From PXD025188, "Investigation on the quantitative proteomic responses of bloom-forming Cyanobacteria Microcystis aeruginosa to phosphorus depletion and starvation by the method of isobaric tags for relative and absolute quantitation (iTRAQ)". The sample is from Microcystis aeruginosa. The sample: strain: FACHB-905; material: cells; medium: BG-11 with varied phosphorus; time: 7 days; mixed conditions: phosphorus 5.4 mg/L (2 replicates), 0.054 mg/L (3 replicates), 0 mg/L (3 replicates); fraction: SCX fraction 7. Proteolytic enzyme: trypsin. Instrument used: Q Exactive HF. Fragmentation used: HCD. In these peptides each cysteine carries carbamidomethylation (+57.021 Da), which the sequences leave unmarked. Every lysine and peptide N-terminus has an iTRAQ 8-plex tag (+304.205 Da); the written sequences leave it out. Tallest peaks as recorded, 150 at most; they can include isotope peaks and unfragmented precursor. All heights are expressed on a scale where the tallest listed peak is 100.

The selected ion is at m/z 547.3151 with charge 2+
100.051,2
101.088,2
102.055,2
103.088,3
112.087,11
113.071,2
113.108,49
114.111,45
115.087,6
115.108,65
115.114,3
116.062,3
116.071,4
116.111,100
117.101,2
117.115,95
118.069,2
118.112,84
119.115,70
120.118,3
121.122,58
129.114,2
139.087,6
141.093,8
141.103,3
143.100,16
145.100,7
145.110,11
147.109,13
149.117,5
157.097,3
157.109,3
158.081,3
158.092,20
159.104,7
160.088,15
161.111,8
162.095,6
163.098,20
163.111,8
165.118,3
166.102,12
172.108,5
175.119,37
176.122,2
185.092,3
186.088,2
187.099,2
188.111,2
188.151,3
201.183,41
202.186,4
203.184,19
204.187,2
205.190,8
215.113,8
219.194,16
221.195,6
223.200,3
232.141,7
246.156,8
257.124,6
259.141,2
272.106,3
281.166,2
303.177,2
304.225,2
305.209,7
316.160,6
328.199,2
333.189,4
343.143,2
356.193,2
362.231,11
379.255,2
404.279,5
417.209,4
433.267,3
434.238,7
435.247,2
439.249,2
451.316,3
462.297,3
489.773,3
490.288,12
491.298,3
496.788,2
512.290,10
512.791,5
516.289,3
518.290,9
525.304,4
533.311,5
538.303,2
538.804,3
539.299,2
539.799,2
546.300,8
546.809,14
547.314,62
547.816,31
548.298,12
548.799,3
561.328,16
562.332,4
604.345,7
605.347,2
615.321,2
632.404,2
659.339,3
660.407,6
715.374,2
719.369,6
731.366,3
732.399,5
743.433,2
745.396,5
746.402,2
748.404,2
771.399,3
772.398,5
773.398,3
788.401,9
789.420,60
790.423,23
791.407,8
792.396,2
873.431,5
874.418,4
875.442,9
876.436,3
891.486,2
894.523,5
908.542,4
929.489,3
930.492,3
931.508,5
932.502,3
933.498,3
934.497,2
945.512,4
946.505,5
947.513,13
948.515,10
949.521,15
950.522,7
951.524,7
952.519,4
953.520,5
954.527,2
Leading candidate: GQAVTTGR - 99%
Mods: only the fixed ones; Formula: C38[13C]7H80N15[15N]O15; Matched intensity: 55%; Cleavages seen: 7 of 7; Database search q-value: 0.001; From protein: Uncharacterized protein (MAE_37210, B0JNW3); Protein positions: 153-160; Neutral mass: 1092.616 Da; Stretches of unproven order: none
Peak labels:
116.11: reporter
117.12: reporter
118.11: reporter
119.12: reporter
115.11: reporter
547.31: parent 2+
121.12: reporter
113.11: reporter
114.11: reporter
175.12: y1
547.82: parent 2+ isotope
158.09: y1-NH3
561.33: b3
490.29: b2
362.23: b1
112.09: imm. R-NH3
215.11: y2-NH3
434.24: y4
604.35: y6
232.14: y2
660.41: b4
316.16: y3-NH3
732.40: y7
533.31: y5
417.21: y4-NH3
562.33: b3 isotope
333.19: y3
462.30: a2
120.12: reporter
157.11: y1-H2O
115.11: reporter
538.80: parent-NH3 2+
605.35: y6 isotope
632.40: a4
176.12: y1 isotope
538.30: parent-H2O 2+
715.37: y7-NH3
129.11: imm. R
743.43: b5-H2O
117.10: reporter